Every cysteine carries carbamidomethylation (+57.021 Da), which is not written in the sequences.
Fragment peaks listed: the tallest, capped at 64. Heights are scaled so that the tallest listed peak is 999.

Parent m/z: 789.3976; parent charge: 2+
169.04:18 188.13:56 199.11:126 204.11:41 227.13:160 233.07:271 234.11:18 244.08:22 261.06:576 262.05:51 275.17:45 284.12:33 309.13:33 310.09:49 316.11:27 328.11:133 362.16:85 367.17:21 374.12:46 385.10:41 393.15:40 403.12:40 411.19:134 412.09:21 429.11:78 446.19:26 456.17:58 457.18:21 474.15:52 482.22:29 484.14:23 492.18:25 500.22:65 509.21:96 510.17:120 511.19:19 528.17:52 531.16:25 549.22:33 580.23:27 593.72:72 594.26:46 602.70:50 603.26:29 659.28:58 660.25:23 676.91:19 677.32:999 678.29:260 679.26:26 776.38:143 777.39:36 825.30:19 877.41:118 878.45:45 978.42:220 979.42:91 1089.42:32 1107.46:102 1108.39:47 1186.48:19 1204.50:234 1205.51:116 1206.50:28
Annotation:
y2 204.11
y3 275.17
y4 362.16
y5 509.21
y6 580.23
y7 677.32
y8 776.38
y9 877.41
y10 978.42
y11 1107.46
y12 1204.50
b2 261.06
b3 374.12
y5-NH3 492.18
y11-H2O 1089.42
y12-H2O 1186.48
a2 233.07
y7 isotope 678.29
y8 isotope 777.39
y9 isotope 878.45
y10 isotope 979.42
y11 isotope 1108.39
y12 isotope 1205.51
Candidate peptides:
- MEIPETTVPAFSAGK [0.99]
Theoretical neutral mass: 1576.7807 Da
Mass error: -0.0 ppm
Share of listed intensity explained: 65%
Bond coverage: 12 of 14
From protein: Bacterial nucleoid protein Hbs (Tery_1610, Q115D5)
Organism: Trichodesmium erythraeum
Neutral mass: 1576.781 Da
Order not fixed by the main ion series: M1-E2, G14-K15

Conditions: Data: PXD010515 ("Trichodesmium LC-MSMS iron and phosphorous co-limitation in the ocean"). The analysed material came from Trichodesmium erythraeum IMS101. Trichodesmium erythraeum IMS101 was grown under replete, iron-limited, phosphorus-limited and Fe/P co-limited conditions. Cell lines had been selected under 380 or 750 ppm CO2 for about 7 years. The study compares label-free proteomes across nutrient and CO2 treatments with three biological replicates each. Sample conditions: strain: IMS101. Enzyme used for proteolysis: trypsin. Spectrometer: Orbitrap Fusion. Low-resolution MS/MS; allow 0.5 m/z on fragment masses.